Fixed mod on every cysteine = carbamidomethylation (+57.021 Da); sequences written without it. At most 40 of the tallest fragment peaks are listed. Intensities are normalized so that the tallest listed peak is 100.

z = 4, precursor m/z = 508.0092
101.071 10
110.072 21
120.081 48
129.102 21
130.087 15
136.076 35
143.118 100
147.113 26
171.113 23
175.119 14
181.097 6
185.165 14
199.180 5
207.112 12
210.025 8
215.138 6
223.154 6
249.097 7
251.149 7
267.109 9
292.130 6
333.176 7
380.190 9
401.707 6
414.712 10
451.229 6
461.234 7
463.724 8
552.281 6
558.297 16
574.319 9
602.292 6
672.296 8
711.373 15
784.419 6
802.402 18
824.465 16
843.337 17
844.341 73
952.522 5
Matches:
* IEHATQSFYQLHLQGEK	high, 99%
PTMs: none | Error: +0.6 ppm | Share of listed intensity explained: 43% | Organism: Mus musculus
Annotated peaks: 147.113 = y(1), 333.176 = y(3), 461.234 = y(4), 574.319 = y(5), 711.373 = y(6), 824.465 = y(7), 952.522 = y(8), 558.297 = y(9)++, 380.190 = b(3), 451.229 = b(4), 552.281 = b(5), 129.102 = y(1)-H2O, 130.087 = y(1)-NH3, 215.138 = a(2), 101.071 = Imm-Q, 110.072 = Imm-H, 120.081 = Imm-F, 136.076 = Imm-Y

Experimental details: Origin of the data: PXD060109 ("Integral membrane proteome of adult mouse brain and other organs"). Organism: Mus musculus. The sample: genotype: wild type; material: intestine; extract: integral membrane fraction (carbonate-extracted); time: adult. The peptides come from proteins digested with trypsin.